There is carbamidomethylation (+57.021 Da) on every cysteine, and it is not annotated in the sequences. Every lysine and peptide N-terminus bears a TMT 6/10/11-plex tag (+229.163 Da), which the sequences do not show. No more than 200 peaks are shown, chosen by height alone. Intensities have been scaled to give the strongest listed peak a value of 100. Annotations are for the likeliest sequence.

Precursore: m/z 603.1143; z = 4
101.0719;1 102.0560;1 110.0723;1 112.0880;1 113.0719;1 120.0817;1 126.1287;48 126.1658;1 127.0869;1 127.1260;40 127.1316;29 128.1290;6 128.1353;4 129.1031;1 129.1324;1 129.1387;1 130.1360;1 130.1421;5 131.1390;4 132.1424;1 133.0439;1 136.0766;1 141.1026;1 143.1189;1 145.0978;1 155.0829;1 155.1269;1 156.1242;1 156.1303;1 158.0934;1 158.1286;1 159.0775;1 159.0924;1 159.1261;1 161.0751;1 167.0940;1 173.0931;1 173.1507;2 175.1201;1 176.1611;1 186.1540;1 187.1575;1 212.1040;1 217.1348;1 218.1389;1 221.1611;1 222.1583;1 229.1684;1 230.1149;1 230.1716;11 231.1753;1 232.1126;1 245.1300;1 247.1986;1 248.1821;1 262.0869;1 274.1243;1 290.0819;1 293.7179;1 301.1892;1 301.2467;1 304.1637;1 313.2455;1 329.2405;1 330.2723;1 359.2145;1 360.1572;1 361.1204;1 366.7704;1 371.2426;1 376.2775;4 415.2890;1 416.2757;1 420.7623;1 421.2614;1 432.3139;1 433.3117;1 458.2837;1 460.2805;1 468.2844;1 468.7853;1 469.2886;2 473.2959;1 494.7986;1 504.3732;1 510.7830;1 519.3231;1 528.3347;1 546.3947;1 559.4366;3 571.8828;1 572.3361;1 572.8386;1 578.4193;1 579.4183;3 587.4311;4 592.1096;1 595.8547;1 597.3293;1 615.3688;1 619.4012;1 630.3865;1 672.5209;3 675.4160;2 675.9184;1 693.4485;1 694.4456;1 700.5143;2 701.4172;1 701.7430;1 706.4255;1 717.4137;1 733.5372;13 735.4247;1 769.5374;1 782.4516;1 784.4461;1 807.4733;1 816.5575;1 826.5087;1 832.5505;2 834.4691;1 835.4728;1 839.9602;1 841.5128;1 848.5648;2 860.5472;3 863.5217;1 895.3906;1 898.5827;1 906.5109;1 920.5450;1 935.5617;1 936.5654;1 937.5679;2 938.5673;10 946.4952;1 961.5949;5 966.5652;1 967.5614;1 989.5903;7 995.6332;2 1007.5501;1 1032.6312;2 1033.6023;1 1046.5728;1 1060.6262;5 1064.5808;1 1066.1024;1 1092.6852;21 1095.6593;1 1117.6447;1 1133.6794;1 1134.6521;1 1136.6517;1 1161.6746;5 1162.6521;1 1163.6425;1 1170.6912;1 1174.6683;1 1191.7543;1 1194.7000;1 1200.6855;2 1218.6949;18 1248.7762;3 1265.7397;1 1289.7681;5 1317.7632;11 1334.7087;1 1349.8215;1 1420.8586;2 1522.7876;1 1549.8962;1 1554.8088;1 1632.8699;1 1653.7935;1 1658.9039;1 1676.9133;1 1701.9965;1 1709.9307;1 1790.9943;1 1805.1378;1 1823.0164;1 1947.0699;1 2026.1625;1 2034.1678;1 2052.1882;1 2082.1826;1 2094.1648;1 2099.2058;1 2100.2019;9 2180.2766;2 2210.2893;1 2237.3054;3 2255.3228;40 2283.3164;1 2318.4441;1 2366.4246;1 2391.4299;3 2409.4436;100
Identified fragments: 376.2775 (y1 +K), 733.5372 (y2 +K), 848.5648 (y3 +D), 995.6332 (y4 +F), 1092.6852 (y5 +P), 1191.7543 (y6 +V), 1248.7762 (y7 +G), 1349.8215 (y8 +T), 675.4160 (y8++), 1420.8586 (y9 +A), 1549.8962 (y10 +E), 1709.9307 (y11 +C), 1823.0164 (y12 +I), 587.4311 (b1 +K), 700.5143 (b2 +I), 860.5472 (b3 +C), 989.5903 (b4 +E), 1060.6262 (b5 +A), 1161.6746 (b6 +T), 1218.6949 (b7 +G), 1317.7632 (b8 +V), 1676.9133 (b11 +PFD), 2034.1678 (b12 +K), 416.2757 (y3-NH3++), 572.3361 (b6-H2O++), 1200.6855 (b7-H2O), 1658.9039 (b11-H2O), 559.4366 (a1), 672.5209 (a2), 832.5505 (a3), 961.5949 (a4), 1032.6312 (a5), 1133.6794 (a6), 1289.7681 (a8), 2409.4436 (p), 212.1040 (int ATG-H2O), 230.1149 (int ATG), 360.1572 (int PFD), 361.1204 (int CEA), 717.4137 (int PFDK), 102.0560 (imm. E), 120.0817 (imm. F), 133.0439 (imm. C(cam)), 230.1716 (tag ion), 126.1287 (reporter ion), 127.1260 (reporter ion), 127.1316 (reporter ion), 128.1290 (reporter ion), 128.1353 (reporter ion), 129.1324 (reporter ion), 129.1387 (reporter ion), 130.1360 (reporter ion), 130.1421 (reporter ion), 131.1390 (reporter ion), 132.1424 (reporter ion isotope), 231.1753 (tag ion isotope), 572.8386 (b6-H2O++ isotope), 675.9184 (y8++ isotope)
Putative peptide: KICEATGVPFDKK (99%)
Mods: only the fixed ones
Precursor error: +0.3 ppm
Bond coverage: 12 of 12
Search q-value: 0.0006
Species: Cupriavidus necator
Neutral mass: 2408.428 Da
Order taken from the database: none

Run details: Sample: Cupriavidus necator H16. Recorded for this sample: strain: H16; material: cells. The protein sample was treated with trypsin for digestion. These spectra were measured on Q Exactive. Charge deconvolution was applied to those fragments whose charge was readable.